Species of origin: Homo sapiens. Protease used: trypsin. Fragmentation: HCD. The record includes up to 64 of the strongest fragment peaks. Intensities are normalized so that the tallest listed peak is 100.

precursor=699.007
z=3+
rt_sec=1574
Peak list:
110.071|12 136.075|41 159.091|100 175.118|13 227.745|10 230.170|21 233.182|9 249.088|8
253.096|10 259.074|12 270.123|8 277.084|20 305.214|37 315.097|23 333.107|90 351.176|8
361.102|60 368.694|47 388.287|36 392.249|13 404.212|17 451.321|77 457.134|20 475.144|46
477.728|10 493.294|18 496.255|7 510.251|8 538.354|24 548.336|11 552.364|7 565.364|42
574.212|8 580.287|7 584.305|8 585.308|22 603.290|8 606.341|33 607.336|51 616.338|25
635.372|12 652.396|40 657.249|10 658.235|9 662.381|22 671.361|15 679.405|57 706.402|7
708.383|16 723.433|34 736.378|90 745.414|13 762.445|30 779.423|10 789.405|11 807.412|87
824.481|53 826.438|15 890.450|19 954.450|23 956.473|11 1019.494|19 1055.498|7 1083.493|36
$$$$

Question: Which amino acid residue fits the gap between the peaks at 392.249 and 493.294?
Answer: The spacing of 101.045 matches threonine (T), whose residue mass is 101.048.

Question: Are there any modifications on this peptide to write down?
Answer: Yes, specifically a TMTpro tag on the N-terminus, oxidation on M6, oxidation on M9 and a TMTpro tag on K12.

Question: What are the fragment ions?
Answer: 159.091 Imm-W, 305.214 intact tag, 392.249 b1, 451.321 y1, 493.294 b2, 548.336 y2-NH3, 565.364 y2, 607.336 b3, 662.381 y3-NH3, 679.405 y3, 708.383 a4, 736.378 b4, 762.445 y4-CH4SO, 779.423 a5, 789.405 b5-H2O, 807.412 b5, 826.438 y4, 890.450 b6-CH4SO, 954.450 b6, 1019.494 b7-CH4SO, 1055.498 a7, 1083.493 b7

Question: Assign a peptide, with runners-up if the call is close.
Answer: (+304.21)-STNEAM(+15.99)EWM(+15.99)NNK(+304.21) (confidence 99%)

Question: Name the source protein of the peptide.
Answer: Heat shock 70 kDa protein 4 (HSPA4, P34932), residues 737 to 748.

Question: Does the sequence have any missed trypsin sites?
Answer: No.